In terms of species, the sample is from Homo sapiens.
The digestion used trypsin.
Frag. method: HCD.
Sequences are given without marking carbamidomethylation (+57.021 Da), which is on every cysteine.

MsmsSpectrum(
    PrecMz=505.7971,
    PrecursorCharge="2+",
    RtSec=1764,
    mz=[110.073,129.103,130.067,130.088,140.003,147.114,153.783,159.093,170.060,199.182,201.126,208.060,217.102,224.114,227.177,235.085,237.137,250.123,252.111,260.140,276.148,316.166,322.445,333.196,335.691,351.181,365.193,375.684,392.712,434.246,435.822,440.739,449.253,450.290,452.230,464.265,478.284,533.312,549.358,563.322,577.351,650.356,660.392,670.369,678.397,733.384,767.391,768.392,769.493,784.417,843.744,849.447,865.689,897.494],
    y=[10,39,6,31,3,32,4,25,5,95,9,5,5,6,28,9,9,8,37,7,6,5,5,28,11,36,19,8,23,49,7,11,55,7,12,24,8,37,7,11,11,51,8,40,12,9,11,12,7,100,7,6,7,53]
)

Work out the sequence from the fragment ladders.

The precursor is at m/z 505.7971, its charge is 2+, and its neutral mass is 1009.580 Da.

We read the y series from the C-terminus, starting from water plus a proton (19.018):
y1 147.114: +128.096 = K
y2 333.196: +186.082 = W
y3 434.246: +101.050 = T
y4 533.312: +99.066 = V
y5 670.369: +137.057 = H
y6 784.417: +114.048 = N
y7 897.494: +113.077 = L/I
From: last y ion; to: whole peptide (MH+); difference: 113.09 = L/I

Here is the b series, read from the N-terminus and starting from a proton (1.007):
b2 227.177: +226.170 = perhaps L/I + L/I
b4 478.284: +251.107 = perhaps H + N (order unknown)
b5 577.351: +99.067 = V
b6 678.397: +101.046 = T
What is left from the last b ion to MH+ less water: 314.18 = perhaps K + W (order unknown)

This spectrum was matched to ILNHVTWK, which has a computed mass of 1009.571 Da. These steps cannot tell L from I.

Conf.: 99%
Explained peaks:
mz,ion
110.07,H immonium
129.10,y1-H2O
130.09,y1-NH3
147.11,y1
159.09,W immonium
199.18,a2
201.13,internal VT
224.11,internal NH-CO
227.18,b2
237.14,internal HV
252.11,internal NH
316.17,y2-NH3
333.20,y2
335.69,y5^2+
351.18,internal NHV
392.71,y6^2+
434.25,y3
440.74,y7-NH3^2+
449.25,y7^2+
452.23,internal NHVT
464.27,internal LNHV
478.28,b4
533.31,y4
549.36,a5
577.35,b5
660.39,b6-H2O
670.37,y5
678.40,b6
767.39,y6-NH3
784.42,y6
897.49,y7